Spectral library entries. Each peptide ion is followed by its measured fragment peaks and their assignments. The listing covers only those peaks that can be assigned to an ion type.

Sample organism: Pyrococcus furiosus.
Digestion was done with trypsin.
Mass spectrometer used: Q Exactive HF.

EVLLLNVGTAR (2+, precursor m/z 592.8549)
- 112.087 12 (imm(R-NH3))
- 158.092 21 (y1-NH3)
- 175.119 145 (y1)
- 185.164 11 (internal VL-CO)
- 186.125 12 (internal NV-CO)
- 199.180 211 (internal LL-CO)
- 201.123 802 (a2)
- 211.108 139 (b2-H2O)
- 213.160 23 (internal VL)
- 214.118 16 (internal NV)
- 227.175 148 (internal LL)
- 228.134 52 (internal LN)
- 229.118 724 (b2)
- 246.155 22 (y2)
- 258.145 12 (internal VGT)
- 324.192 207 (b3-H2O)
- 326.243 24 (internal VLL)
- 327.201 19 (internal LNV)
- 341.219 23 (internal LLN)
- 342.204 300 (b3)
- 347.202 25 (y3)
- 387.199 39 (y4-NH3)
- 404.225 287 (y4)
- 427.288 21 (a4)
- 437.274 57 (b4-H2O)
- 455.289 26 (b4)
- 486.272 16 (y5-NH3)
- 503.294 173 (y5)
- 600.307 87 (y6-NH3)
- 617.336 718 (y6)
- 713.397 57 (y7-NH3)
- 730.419 999 (y7)
- 826.477 11 (y8-NH3)
- 843.502 530 (y8)
- 956.583 382 (y9)
Assignment confidence: 0.99

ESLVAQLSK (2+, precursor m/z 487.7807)
- 129.103 404 (y1-H2O)
- 147.113 149 (y1)
- 189.088 275 (a2)
- 199.071 269 (b2-H2O)
- 217.083 264 (b2)
- 234.146 656 (y2)
- 299.173 258 (internal VAQ)
- 312.155 186 (b3-H2O)
- 347.230 721 (y3)
- 475.288 213 (y4)
- 546.325 999 (y5)
- 645.392 608 (y6)
Assignment confidence: 0.99

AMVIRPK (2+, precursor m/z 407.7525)
- 112.088 46 (imm(R-NH3))
- 129.103 39 (y1-H2O)
- 147.113 16 (y1)
- 175.090 801 (a2)
- 185.165 109 (internal VI-CO)
- 213.159 54 (internal VI)
- 226.156 17 (y2-H2O)
- 231.116 31 (internal MV)
- 244.165 98 (y2)
- 270.193 61 (internal IR)
- 302.154 38 (b3)
- 306.713 78 (y5(2+))
- 369.261 187 (internal VIR)
- 372.234 16 (y6(2+))
- 383.240 24 (y3-NH3)
- 400.266 127 (y3)
- 496.325 28 (y4-NH3)
- 513.352 561 (y4)
- 595.391 65 (y5-NH3)
- 612.419 999 (y5)
Assignment confidence: 0.99

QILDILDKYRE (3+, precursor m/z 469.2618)
- 199.181 185 (internal IL-CO)
- 201.124 660 (internal LD-CO)
- 214.155 193 (a2)
- 224.139 206 (b2-H2O)
- 225.125 51 (b2-NH3)
- 227.175 36 (internal IL)
- 229.119 466 (internal LD)
- 242.151 28 (b2)
- 244.130 67 (internal DK)
- 287.134 24 (y2-NH3)
- 289.650 42 (y4-NH3(2+))
- 298.164 39 (y4(2+))
- 304.161 77 (y2)
- 320.173 21 (internal YR)
- 337.224 93 (b3-H2O)
- 342.203 232 (internal ILD)
- 355.676 106 (y5(2+))
- 412.220 338 (y6(2+))
- 448.268 23 (internal KYR)
- 452.251 854 (b4-H2O)
- 463.256 27 (precursor-H2O(3+))
- 467.224 462 (y3)
- 526.273 248 (y8(2+))
- 565.335 241 (b5-H2O)
- 578.295 44 (y4-NH3)
- 582.818 145 (y9(2+))
- 595.320 743 (y4)
- 693.326 88 (y5-NH3)
- 710.346 999 (y5)
- 823.430 557 (y6)
- 936.513 105 (y7)
- 1051.540 132 (y8)
Assignment confidence: 0.99